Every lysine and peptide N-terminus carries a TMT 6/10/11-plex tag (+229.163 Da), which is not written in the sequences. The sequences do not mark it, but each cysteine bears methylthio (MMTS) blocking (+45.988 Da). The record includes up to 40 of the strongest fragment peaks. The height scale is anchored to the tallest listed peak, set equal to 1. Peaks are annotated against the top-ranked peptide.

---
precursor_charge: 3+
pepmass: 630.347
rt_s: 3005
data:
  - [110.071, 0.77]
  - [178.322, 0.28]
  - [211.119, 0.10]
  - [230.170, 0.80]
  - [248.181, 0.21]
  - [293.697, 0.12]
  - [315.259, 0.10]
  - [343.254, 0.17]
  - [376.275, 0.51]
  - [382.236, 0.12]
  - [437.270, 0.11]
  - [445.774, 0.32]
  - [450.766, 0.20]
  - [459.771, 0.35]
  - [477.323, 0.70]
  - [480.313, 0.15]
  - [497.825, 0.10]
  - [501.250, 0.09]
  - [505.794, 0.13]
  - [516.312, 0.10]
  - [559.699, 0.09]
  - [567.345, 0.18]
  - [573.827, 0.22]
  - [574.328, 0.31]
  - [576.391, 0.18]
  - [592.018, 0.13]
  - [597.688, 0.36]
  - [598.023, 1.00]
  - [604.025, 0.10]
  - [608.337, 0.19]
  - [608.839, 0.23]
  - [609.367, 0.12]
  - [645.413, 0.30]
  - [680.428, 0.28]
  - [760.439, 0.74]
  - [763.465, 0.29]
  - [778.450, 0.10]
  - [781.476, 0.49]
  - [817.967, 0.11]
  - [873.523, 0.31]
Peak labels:
- 376.275: y1 +K
- 477.323: y2 +T
- 576.391: y3 +V
- 343.254: b1 +I
- 480.313: b2 +H
- 567.345: b3 +S
- 680.428: b4 +L
- 781.476: b5 +T
- 459.771: b6 2+ +H
- 516.312: b7 2+ +L
- 573.827: b8 2+ +D
- 645.413: y4-H3PO4
- 760.439: y5-H3PO4
- 873.523: y6-H3PO4
- 437.270: y6-H3PO4 2+
- 505.794: y7-H3PO4 2+
- 763.465: b5-H2O
- 382.236: b5-H2O 2+
- 450.766: b6-H2O 2+
- 608.337: b9-H3PO4 2+
- 315.259: a1
- 597.688: parent-H3PO4 3+
- 110.071: imm. H
- 230.170: cleaved tag
- 574.328: b8 2+ isotope
- 608.839: b9-H3PO4 2+ isotope
Candidate: IHSLTHLDS[Phospho]VTK - 99%
Modified residues: phosphorylation on S9
Molecular formula: C75[13C]8H140N19[15N]2O26P
Theoretical neutral mass: 1888.0225 Da
Bond coverage: 11 of 11
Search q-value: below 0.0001
From protein: Lys-63-specific deubiquitinase BRCC36 (Brcc3, P46737)
Residues: 225-236
Measured neutral mass: 1888.019 Da
Residues whose order the peaks leave open: none

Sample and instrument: Source organism: Mus musculus. The sample: strain: C57BL/6J; material: quadriceps muscle; extract: TiO2 phosphopeptide enrichment (acetyl-lysine flow-through); sex: female; mixed groups: young, aged, aged + Corylin, pooled reference. The proteins underwent trypsin digestion. Instrument for these spectra: Orbitrap Fusion Lumos.